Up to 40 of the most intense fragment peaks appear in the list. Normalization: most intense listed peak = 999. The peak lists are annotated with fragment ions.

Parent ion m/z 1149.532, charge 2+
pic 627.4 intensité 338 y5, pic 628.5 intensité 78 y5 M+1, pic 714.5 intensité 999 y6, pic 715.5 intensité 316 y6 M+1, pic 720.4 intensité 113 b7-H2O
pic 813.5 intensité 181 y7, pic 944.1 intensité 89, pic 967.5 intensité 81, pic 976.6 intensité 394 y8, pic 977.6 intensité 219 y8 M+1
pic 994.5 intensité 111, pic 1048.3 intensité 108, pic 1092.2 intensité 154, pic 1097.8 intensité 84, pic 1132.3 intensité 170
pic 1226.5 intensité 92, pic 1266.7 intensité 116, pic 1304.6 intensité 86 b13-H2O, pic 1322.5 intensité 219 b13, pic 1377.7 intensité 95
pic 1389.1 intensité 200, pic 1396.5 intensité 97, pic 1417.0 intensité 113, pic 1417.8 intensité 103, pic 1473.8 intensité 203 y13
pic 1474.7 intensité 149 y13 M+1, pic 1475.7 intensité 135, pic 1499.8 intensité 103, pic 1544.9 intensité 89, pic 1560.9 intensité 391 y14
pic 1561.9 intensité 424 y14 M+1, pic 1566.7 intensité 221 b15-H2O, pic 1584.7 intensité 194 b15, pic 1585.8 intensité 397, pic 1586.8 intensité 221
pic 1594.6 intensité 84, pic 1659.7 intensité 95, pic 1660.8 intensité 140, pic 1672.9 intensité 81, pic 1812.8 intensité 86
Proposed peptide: SADDSYVSGPDDIYVSPNQIR (confidence 0.90)
Modified residues: none
Chemical formula: C98H148N26O38
Monoisotopic mass: 2297.0448 Da
Share of listed intensity explained: 60%
Order not shown by the fragments: S1-V7, G9-I13, P17-R21

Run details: The study's record names Bathymodiolus thermophilus and Bathymodiolus azoricus. Peptides were produced with trypsin as the protease. Low-resolution MS/MS; allow 0.5 m/z on fragment masses.